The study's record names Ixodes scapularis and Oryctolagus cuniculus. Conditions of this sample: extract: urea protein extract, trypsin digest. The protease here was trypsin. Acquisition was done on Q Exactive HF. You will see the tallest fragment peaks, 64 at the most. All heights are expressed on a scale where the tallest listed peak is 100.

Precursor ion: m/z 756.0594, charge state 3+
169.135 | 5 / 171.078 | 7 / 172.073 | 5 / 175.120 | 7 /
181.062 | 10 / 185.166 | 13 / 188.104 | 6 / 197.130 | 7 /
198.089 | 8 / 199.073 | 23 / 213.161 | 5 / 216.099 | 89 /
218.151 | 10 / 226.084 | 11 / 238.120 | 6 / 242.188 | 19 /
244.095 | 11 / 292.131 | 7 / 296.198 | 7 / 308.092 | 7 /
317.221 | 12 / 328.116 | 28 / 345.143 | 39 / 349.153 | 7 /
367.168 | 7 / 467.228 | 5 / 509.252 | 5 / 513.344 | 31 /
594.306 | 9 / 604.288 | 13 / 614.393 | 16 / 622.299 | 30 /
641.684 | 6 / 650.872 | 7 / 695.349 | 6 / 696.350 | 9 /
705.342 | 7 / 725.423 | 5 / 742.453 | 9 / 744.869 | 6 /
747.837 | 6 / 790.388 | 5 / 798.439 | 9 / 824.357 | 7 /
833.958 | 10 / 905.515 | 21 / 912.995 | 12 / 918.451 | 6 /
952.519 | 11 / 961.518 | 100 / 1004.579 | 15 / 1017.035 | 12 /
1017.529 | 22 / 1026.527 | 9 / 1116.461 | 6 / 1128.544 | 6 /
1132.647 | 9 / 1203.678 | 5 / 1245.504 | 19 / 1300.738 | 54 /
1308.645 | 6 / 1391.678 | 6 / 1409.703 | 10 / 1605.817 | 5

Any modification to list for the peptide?
No.

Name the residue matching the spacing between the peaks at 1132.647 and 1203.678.
The peaks are 71.031 apart, matching alanine (A) with residue mass 71.037.

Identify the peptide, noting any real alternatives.
TNEPGTAASHPAGAVYQTPVVAK
Match confidence: 0.99
Alternative assignments: none in contention

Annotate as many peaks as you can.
{"218.151": "y2 +AK", "317.221": "y3 +V", "513.344": "y5 +PV", "614.393": "y6 +T", "742.453": "y7 +Q", "905.515": "y8 +Y", "1004.579": "y9 +V", "1132.647": "y11 +GA", "1203.678": "y12 +A", "1300.738": "y13 +P", "650.872": "y13 2+", "798.439": "y16 2+ +ASH", "833.958": "y17 2+ +A", "912.995": "y19 2+ +GT", "961.518": "y20 2+ +P", "216.099": "b2 +TN", "345.143": "b3 +E", "725.423": "y7-NH3", "952.519": "y20-H2O 2+", "1017.035": "y21-H2O 2+", "1017.529": "y21-NH3 2+", "198.089": "b2-H2O", "199.073": "b2-NH3", "328.116": "b3-NH3", "188.104": "a2", "169.135": "int(PV-CO)", "197.130": "int(PV)", "226.084": "int(NE-H2O)", "244.095": "int(NE)", "292.131": "int(YQ)", "296.198": "int(PVV)"}

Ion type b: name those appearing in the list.
b2 and b3.